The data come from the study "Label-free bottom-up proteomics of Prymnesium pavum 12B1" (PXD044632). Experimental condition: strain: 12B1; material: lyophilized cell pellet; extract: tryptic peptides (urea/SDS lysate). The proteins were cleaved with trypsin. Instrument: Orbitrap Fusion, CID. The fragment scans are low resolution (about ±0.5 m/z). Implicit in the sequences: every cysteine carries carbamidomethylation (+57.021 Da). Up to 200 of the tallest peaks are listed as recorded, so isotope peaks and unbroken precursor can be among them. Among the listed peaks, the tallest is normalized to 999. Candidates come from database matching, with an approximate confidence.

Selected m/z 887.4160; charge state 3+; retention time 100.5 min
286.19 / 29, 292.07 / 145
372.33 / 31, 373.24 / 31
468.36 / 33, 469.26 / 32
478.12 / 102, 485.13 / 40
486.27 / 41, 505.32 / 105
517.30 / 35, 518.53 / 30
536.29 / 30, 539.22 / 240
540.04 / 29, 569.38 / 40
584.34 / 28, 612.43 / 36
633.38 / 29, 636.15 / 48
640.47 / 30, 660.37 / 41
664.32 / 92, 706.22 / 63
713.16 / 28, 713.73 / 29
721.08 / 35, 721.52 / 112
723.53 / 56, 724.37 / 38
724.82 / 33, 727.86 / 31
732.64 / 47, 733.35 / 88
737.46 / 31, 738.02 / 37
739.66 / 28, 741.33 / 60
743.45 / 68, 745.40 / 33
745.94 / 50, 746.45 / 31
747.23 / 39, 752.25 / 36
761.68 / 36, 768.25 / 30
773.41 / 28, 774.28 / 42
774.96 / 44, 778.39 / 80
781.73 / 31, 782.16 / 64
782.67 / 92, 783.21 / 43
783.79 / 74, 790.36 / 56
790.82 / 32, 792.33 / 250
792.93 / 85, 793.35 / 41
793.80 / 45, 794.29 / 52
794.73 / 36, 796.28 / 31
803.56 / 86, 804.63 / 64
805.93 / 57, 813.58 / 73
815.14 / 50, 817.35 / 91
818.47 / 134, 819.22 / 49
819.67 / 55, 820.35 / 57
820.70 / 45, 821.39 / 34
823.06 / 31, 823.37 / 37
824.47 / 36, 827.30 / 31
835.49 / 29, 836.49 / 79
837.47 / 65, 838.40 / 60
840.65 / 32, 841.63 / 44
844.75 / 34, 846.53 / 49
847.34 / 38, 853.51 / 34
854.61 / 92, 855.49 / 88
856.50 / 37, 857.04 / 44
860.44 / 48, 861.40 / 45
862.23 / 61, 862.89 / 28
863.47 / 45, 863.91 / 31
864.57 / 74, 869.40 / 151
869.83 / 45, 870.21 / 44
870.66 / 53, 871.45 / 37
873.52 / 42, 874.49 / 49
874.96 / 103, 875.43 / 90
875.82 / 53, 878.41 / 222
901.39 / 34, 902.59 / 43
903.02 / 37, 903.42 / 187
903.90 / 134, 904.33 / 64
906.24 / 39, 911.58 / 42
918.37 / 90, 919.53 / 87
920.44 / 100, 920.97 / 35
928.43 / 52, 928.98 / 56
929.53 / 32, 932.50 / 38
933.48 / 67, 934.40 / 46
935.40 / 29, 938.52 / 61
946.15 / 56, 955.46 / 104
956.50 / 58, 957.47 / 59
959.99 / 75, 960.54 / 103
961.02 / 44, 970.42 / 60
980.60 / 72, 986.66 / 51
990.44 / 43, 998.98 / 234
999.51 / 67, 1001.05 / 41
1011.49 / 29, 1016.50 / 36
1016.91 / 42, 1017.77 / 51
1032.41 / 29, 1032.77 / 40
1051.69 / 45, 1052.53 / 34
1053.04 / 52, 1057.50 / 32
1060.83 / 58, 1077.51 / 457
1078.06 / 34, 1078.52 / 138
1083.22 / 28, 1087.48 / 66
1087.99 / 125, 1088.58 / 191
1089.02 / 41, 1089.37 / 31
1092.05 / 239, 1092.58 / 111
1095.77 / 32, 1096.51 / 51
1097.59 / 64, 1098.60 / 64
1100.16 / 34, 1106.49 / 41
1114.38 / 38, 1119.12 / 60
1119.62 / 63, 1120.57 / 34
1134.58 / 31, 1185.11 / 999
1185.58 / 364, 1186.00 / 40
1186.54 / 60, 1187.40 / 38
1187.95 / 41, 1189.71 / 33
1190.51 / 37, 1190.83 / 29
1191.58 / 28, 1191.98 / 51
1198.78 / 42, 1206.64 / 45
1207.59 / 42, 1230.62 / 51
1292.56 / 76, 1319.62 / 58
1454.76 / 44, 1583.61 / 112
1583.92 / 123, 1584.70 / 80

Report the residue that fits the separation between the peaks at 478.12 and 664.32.
The gap amounts to 186.20; the matching residue is tryptophan (W) at residue mass 186.08.

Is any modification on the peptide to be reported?
Negative.

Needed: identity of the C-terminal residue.
It is lysine (K).

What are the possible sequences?
YQWWSEGLHGPLEPCVTDGTVTK (confidence 99%)

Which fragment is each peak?
mz,ion
1185.11,y21++
1077.51,y10
792.33,b13++
539.22,y10++
1092.05,y20++
998.98,y19++
292.07,b2
1583.92,b13
721.52,y7
505.32,y5
955.46,y18++
478.12,b3
920.44,b7-NH3
664.32,b4
733.35,b5-H2O
1319.62,y12
820.35,y8
1206.64,y11
1454.76,b12
1207.59,y11 13C

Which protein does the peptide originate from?
Fibronectin type III-like domain-containing protein (AB1Y20_017613, A0AB34JNX6), residues 72 to 94.